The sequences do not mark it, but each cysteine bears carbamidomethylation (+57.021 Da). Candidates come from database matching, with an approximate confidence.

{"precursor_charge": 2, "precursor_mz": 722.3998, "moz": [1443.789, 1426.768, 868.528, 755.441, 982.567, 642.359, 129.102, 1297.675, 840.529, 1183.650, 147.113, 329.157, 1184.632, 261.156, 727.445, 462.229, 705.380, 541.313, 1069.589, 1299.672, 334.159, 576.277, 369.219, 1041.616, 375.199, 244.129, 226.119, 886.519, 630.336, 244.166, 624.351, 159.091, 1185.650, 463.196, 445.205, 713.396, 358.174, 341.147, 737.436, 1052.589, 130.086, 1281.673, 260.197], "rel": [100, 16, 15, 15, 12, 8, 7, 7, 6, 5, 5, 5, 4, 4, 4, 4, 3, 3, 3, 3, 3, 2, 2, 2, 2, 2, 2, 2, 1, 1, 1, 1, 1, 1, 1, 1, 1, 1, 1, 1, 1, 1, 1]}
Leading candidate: RGDVLTLLNSNNK, 0.99
Error: +0.6 ppm | Observed mass: 1442.785 Da | Residues the ladder does not order: R1-D3, V4-L5
Interpreted peaks:
y1: 147.113
y2: 261.156
y3: 375.199
y4: 462.229
y5: 576.277
b3: 329.157
b5: 541.313
b6: 642.359
b7: 755.441
b8: 868.528
b9: 982.567
b10: 1069.589
b11: 1183.650
b12: 1297.675
y1-18: 129.102
y1-17: 130.086
y2-17: 244.129
y3-17: 358.174
y4-17: 445.205
b6-18: 624.351
b7-18: 737.436
b7-18^2: 369.219
b10-17: 1052.589
a7: 727.445
a8: 840.529
p-18^2: 713.396
p: 1443.789

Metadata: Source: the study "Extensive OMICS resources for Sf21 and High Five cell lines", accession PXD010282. Species listed for the study: Spodoptera frugiperda and Trichoplusia ni. Sample details: strain: High Five; material: cells; extract: tryptic peptides, high pH reversed-phase prefractionated; method: MaxQuant Andromeda peak list, HCD FTMS. Cleaved with trypsin. These are deconvoluted peaks, so an ion of higher charge, the precursor included, can appear at its 1+ m/z.